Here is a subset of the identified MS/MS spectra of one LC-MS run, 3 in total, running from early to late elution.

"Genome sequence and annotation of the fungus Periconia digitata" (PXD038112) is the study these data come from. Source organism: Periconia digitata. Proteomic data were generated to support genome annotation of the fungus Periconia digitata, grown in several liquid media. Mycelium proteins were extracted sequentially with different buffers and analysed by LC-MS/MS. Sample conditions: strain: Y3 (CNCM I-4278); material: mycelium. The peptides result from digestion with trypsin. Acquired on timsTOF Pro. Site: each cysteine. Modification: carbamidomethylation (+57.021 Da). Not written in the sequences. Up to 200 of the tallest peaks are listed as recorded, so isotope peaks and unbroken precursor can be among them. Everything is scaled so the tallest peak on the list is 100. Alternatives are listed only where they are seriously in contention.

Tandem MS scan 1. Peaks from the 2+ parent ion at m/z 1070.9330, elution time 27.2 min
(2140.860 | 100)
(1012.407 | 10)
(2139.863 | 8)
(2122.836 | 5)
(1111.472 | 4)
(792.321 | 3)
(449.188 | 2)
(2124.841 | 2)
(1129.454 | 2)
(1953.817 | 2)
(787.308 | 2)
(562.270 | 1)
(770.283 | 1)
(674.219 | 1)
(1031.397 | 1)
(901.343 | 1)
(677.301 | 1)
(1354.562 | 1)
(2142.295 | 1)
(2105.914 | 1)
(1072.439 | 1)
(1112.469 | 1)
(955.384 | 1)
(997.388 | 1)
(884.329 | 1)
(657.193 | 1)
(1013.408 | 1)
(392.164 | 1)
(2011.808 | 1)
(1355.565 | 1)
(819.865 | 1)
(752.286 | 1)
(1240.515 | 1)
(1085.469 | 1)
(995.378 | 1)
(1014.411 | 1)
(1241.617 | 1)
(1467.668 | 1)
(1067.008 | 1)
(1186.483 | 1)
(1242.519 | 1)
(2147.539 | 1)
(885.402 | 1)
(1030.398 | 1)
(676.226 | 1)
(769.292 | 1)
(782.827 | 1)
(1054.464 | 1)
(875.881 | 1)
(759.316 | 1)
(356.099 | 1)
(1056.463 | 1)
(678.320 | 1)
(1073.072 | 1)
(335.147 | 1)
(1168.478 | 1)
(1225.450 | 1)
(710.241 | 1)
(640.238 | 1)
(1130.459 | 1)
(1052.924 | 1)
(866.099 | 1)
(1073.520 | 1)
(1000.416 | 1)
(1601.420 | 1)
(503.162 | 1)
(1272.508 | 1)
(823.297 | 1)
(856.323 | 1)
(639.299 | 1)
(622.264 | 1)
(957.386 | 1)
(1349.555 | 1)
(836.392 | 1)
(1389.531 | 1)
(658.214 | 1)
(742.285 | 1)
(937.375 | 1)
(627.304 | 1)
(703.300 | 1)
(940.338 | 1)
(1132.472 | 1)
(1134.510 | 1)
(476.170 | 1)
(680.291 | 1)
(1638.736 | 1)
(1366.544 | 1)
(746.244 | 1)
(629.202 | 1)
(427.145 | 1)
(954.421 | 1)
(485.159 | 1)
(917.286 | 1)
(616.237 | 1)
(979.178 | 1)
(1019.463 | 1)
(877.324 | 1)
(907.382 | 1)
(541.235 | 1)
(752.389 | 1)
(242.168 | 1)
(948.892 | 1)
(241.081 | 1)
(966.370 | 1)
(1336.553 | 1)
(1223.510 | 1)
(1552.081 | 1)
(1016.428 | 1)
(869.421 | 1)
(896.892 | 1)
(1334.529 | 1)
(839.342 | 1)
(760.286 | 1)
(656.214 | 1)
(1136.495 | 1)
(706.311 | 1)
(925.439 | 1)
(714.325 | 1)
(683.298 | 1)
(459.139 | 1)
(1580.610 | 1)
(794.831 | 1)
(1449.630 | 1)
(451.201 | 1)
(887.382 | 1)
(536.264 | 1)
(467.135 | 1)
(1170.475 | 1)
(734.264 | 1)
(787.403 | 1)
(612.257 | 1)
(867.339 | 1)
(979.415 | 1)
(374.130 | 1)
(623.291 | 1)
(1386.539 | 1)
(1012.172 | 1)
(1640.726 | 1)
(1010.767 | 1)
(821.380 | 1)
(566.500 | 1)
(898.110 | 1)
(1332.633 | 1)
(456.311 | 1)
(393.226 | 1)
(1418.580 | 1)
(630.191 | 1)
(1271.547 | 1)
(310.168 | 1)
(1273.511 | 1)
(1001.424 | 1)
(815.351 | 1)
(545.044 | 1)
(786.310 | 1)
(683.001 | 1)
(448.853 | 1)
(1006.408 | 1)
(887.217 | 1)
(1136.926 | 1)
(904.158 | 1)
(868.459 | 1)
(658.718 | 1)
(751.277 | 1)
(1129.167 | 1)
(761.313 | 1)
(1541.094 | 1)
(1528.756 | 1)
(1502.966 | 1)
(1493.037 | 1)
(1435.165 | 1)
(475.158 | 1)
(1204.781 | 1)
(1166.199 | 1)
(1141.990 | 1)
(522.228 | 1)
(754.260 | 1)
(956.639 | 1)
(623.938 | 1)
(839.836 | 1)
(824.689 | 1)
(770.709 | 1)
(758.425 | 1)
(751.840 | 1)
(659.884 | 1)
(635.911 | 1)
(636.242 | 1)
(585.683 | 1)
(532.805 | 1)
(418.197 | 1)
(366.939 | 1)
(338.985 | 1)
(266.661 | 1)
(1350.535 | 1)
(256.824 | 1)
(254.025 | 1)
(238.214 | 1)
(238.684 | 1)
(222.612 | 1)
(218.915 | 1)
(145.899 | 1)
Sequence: EDEEGNLNEVGYDDIGGCR (prob. 90%)
Elemental formula: C85H129N25O38S
Error: -6.4 ppm
Backbone bonds with an ion: 15 of 18
Ion assignments:
- 335.147: y2
- 392.164: y3
- 449.188: y4
- 562.270: y5
- 677.301: y6
- 792.321: y7
- 955.384: y8
- 1012.407: y9
- 1111.472: y10
- 1240.515: y11
- 1354.562: y12
- 948.892: y17 2+
- 2011.808: y18
- 1006.408: y18 2+
- 503.162: b4
- 674.219: b6
- 787.308: b7
- 901.343: b8
- 1129.454: b10
- 1186.483: b11
- 937.375: y8-H2O
- 995.378: y9-NH3
- 1336.553: y12-H2O
- 1449.630: y13-H2O
- 782.827: y14-NH3 2+
- 656.214: b6-H2O
- 657.193: b6-NH3
- 769.292: b7-H2O
- 770.283: b7-NH3
- 2140.860: p
- 1013.408: y9 13C
- 1014.411: y9 13C2
- 1112.469: y10 13C
- 1130.459: b10 13C
- 1355.565: y12 13C
Probable co-eluting peptide: ANPQEVLDGESMEDSPEYK (2+, m/z 1069.46): y4 536.264, b6 639.299, b7 752.389, b12 1271.547

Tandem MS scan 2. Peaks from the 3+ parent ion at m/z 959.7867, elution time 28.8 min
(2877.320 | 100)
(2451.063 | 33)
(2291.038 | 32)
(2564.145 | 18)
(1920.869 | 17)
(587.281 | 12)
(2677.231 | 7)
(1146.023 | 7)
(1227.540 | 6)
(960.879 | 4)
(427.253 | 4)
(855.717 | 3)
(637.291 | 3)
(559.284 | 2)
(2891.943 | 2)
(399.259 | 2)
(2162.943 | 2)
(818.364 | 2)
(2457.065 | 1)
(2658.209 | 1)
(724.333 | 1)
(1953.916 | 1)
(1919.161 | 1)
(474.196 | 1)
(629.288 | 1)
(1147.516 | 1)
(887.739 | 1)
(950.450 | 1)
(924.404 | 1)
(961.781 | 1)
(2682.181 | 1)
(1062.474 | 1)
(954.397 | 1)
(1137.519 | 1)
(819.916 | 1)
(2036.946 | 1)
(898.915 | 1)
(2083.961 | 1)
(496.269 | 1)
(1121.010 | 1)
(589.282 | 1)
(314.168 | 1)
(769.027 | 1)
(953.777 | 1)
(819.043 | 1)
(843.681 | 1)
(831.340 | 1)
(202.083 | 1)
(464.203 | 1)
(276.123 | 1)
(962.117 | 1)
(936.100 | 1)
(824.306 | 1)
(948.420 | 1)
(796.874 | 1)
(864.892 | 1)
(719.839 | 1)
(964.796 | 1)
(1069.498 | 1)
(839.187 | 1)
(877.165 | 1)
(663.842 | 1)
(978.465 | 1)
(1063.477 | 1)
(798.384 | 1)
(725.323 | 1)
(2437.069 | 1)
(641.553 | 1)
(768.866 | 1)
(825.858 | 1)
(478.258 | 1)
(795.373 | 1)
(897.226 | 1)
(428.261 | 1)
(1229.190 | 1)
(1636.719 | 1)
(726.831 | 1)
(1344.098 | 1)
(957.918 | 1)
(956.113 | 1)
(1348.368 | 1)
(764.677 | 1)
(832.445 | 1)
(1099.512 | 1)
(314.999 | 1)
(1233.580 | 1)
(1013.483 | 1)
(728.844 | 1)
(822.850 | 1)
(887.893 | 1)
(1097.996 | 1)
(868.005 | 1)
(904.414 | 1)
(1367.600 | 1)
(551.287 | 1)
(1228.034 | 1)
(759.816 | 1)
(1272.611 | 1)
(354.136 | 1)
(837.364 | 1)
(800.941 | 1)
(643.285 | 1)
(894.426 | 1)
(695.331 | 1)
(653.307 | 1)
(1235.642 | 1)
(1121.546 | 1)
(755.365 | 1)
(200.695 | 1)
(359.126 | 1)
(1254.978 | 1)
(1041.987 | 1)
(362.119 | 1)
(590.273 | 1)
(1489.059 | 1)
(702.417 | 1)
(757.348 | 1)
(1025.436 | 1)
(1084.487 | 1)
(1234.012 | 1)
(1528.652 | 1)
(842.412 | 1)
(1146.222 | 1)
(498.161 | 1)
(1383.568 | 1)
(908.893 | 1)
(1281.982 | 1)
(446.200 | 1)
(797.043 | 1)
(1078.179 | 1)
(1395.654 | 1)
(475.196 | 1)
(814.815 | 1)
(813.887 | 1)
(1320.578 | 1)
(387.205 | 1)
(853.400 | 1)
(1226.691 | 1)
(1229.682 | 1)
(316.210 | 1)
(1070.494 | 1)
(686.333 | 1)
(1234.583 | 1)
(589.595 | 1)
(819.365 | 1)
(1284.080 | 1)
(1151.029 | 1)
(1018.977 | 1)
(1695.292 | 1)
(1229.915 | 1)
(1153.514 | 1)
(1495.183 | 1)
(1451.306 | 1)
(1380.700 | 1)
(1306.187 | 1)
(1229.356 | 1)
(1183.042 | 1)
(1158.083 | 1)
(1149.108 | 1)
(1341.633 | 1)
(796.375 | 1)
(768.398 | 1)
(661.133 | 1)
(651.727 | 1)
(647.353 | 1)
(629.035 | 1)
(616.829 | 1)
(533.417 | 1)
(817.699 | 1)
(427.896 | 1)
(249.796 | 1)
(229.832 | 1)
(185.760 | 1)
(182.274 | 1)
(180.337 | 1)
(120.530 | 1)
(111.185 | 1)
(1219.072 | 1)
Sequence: AEIICPASDISEHISTAGTEASGTSNMK (prob. 90%)
Elemental formula: C117H193N33O47S2
Error: +7.5 ppm
Backbone bonds with an ion: 15 of 27
Ion assignments:
- 637.291: y6
- 724.333: y7
- 795.373: y8
- 924.404: y9
- 1153.514: y12
- 904.414: y18 2+
- 1920.869: y19
- 2291.038: y23
- 1146.023: y23 2+
- 2451.063: y24
- 2564.145: y25
- 2677.231: y26
- 936.100: y27 3+
- 314.168: b3
- 427.253: b4
- 587.281: b5
- 755.365: b7
- 842.412: b8
- 768.866: b14 2+
- 1953.916: b19
- 1041.987: b20 2+
- 1121.010: b22 2+
- 1137.519: y23-NH3 2+
- 399.259: a4
- 559.284: a5
- 953.777: p-H2O 3+
- 2877.320: p
- 202.083: SN internal
- 354.136: SEH internal
- 387.205: IIC internal
- 796.375: y8 13C

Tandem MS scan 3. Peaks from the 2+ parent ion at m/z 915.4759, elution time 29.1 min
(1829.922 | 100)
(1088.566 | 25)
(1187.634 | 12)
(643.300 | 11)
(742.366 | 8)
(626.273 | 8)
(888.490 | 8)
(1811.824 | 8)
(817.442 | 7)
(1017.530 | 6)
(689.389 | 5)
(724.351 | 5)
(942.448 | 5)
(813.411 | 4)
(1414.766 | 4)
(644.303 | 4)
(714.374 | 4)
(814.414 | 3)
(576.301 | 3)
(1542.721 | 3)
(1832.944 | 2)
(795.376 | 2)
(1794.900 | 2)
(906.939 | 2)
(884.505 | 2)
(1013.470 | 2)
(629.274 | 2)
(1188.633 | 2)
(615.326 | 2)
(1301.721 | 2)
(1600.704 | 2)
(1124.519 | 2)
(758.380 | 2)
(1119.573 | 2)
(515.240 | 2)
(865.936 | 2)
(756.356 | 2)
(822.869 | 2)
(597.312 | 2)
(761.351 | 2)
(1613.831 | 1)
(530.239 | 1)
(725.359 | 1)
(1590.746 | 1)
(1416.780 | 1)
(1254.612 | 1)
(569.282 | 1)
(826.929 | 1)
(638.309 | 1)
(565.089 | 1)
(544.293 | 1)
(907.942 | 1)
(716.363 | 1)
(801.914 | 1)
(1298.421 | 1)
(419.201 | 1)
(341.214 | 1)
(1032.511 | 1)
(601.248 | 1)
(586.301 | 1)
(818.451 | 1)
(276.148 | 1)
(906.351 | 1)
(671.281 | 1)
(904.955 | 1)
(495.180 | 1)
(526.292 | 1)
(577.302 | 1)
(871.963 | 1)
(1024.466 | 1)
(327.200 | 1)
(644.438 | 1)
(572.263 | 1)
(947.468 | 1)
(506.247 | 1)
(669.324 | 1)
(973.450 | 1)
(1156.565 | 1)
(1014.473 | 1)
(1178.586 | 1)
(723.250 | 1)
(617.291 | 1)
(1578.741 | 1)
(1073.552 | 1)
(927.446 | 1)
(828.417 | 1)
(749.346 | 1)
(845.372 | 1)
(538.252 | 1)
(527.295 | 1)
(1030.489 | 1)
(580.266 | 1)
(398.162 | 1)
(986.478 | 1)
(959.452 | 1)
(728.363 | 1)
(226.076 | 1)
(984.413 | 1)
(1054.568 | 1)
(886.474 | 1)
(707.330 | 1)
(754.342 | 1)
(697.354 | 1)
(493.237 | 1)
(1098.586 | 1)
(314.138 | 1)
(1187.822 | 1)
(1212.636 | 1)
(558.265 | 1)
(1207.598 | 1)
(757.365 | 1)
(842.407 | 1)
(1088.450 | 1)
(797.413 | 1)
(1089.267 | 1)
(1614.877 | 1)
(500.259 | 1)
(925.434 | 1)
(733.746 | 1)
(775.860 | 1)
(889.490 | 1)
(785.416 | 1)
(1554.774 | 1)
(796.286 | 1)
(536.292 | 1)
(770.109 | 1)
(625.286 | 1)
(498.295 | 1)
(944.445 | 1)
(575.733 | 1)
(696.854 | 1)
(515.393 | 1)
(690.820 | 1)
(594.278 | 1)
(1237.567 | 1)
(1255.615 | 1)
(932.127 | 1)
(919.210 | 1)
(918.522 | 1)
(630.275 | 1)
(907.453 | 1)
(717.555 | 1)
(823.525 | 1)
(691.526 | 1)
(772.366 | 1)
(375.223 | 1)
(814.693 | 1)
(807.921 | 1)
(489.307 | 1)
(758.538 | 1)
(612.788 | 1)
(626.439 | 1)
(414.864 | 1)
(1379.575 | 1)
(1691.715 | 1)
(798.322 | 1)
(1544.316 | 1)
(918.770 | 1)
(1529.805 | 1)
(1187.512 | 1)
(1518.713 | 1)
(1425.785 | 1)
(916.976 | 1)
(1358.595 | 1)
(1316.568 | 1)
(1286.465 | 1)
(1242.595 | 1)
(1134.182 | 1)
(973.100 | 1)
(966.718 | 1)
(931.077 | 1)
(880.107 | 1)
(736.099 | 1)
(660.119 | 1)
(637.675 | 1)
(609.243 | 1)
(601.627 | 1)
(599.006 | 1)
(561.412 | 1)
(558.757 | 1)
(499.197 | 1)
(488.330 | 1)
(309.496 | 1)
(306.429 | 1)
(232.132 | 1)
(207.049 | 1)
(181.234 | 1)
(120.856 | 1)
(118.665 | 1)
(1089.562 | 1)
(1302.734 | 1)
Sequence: SEAQNLVAEAQLSNVTR (prob. 90%)
Elemental formula: C75H128N24O29
Error: +5.1 ppm
Backbone bonds with an ion: 11 of 16
Ion assignments:
- 576.301: y5
- 689.389: y6
- 817.442: y7
- 888.490: y8
- 1017.530: y9
- 1088.566: y10
- 1187.634: y11
- 1414.766: y13
- 1613.831: y15
- 871.963: y16 2+
- 643.300: b6
- 742.366: b7
- 813.411: b8
- 942.448: b9
- 1013.470: b10
- 1254.612: b12
- 1554.774: b15
- 500.259: y9-H2O 2+
- 398.162: b4-H2O
- 625.286: b6-H2O
- 626.273: b6-NH3
- 724.351: b7-H2O
- 925.434: b9-NH3
- 1124.519: b11-NH3
- 714.374: a7
- 906.939: p-NH3 2+
- 1829.922: p
- 327.200: NLV internal
- 577.302: y5 13C
- 644.303: b6 13C
- 725.359: b7-H2O 13C
- 814.414: b8 13C
- 818.451: y7 13C
- 889.490: y8 13C
- 1014.473: b10 13C
- 1089.562: y10 13C
- 1188.633: y11 13C
- 1255.615: b12 13C